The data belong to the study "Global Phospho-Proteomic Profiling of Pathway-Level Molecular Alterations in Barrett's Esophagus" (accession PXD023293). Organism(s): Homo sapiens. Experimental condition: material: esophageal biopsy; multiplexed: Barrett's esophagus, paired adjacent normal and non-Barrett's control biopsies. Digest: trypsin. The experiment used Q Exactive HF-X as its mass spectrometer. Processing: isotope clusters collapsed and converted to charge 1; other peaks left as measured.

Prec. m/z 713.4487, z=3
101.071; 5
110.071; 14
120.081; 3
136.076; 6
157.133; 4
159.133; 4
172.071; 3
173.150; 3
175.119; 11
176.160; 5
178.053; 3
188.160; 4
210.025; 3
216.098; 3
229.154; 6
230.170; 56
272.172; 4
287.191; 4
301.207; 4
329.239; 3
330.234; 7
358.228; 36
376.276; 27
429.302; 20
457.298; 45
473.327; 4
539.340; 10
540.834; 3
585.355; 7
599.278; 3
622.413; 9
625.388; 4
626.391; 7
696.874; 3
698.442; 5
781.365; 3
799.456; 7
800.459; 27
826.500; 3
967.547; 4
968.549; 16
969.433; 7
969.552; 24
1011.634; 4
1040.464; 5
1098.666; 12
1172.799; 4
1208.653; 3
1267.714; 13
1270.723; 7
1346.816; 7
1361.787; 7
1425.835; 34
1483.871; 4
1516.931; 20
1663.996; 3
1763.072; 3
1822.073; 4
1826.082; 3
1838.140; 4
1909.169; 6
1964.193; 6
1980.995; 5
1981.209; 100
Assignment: (tmt)-ASIK(tmt)K(tmt)GEDFVK(tmt) 0.90
PTMs: a TMT 6/10/11-plex tag on the N-terminus, a TMT 6/10/11-plex tag on K4, a TMT 6/10/11-plex tag on K5 and a TMT 6/10/11-plex tag on K11; Precursor error: -1.8 ppm; Backbone bonds with an ion: 4 of 10; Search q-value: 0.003; From protein: Malate dehydrogenase, mitochondrial (MDH2, P40926); Precursor neutral mass: 2137.324 Da
Matched peaks: y1 = 376.276; y3 = 622.413; y10 = 1838.140; b1 = 301.207; b8 = 1516.931; b9 = 1663.996; b10 = 1763.072; a3 = 473.327; immonium F = 120.081; tag ion = 230.170